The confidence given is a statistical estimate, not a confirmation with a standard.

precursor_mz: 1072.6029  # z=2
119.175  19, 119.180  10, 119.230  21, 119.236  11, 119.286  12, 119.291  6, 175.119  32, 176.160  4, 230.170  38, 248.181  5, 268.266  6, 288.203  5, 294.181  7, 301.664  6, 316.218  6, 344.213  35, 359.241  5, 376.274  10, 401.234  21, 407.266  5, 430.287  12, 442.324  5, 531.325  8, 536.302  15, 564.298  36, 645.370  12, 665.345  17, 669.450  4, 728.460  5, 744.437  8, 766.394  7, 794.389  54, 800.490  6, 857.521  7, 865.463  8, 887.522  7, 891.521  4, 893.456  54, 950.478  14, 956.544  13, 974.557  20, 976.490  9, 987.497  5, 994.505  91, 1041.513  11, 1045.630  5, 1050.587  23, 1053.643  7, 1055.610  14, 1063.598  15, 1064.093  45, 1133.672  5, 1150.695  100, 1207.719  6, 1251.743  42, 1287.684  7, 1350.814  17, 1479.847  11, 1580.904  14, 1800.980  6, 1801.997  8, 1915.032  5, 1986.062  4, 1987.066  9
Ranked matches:
- [+229.1629]-NGYTEVTPPVIVNATALR (prob. 0.99)
Mods: a TMT 6/10/11-plex tag on the N-terminus; Calculated monoisotopic mass: 2143.1840 Da; Precursor mass error: +3.4 ppm; Intensity explained: 73%; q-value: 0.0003; Protein: Serine--tRNA ligase (serS, A0A6P1ZL60); Protein positions: 189-206; Observed mass: 2143.191 Da
Annotation:
119.175  19 <unassigned>, 119.180  10 <unassigned>, 119.230  21 <unassigned>, 119.236  11 <unassigned>, 119.286  12 <unassigned>, 119.291  6 <unassigned>, 175.119  32 <y1>, 176.160  4 <unassigned>, 230.170  38 <whole tag>, 248.181  5 <unassigned>, 268.266  6 <unassigned>, 288.203  5 <y2>, 294.181  7 <int(PPV)>, 301.664  6 <unassigned>, 316.218  6 <a1>, 344.213  35 <b1>, 359.241  5 <y3>, 376.274  10 <unassigned>, 401.234  21 <b2>, 407.266  5 <int(PPVI)>, 430.287  12 <unassigned>, 442.324  5 <unassigned>, 531.325  8 <y5>, 536.302  15 <a3>, 564.298  36 <b3>, 645.370  12 <y6>, 665.345  17 <b4>, 669.450  4 <unassigned>, 728.460  5 <unassigned>, 744.437  8 <y7>, 766.394  7 <a5>, 794.389  54 <b5>, 800.490  6 <unassigned>, 857.521  7 <y8>, 865.463  8 <a6>, 887.522  7 <unassigned>, 891.521  4 <unassigned>, 893.456  54 <b6>, 950.478  14 <unassigned>, 956.544  13 <unassigned>, 974.557  20 <unassigned>, 976.490  9 <b7-H2O>, 987.497  5 <unassigned>, 994.505  91 <b7>, 1041.513  11 <unassigned>, 1045.630  5 <unassigned>, 1050.587  23 <unassigned>, 1053.643  7 <y10>, 1055.610  14 <unassigned>, 1063.598  15 <prec-H2O++>, 1064.093  45 <prec-NH3++>, 1133.672  5 <y11-NH3>, 1150.695  100 <y11>, 1207.719  6 <unassigned>, 1251.743  42 <y12>, 1287.684  7 <b10>, 1350.814  17 <y13>, 1479.847  11 <y14>, 1580.904  14 <y15>, 1800.980  6 <y17>, 1801.997  8 <y17 13C>, 1915.032  5 <unassigned>, 1986.062  4 <unassigned>, 1987.066  9 <unassigned>

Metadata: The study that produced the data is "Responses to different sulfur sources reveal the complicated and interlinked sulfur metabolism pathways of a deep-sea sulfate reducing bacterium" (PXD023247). The sample was prepared from Oceanidesulfovibrio marinus. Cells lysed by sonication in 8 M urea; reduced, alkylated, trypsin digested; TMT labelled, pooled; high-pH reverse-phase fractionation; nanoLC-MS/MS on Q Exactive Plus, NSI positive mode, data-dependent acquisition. Experimental condition: run type: fraction series; strain: CS1; material: cells. Proteolysis was carried out with trypsin. The instrument was Q Exactive Plus, and the fragmentation method was HCD.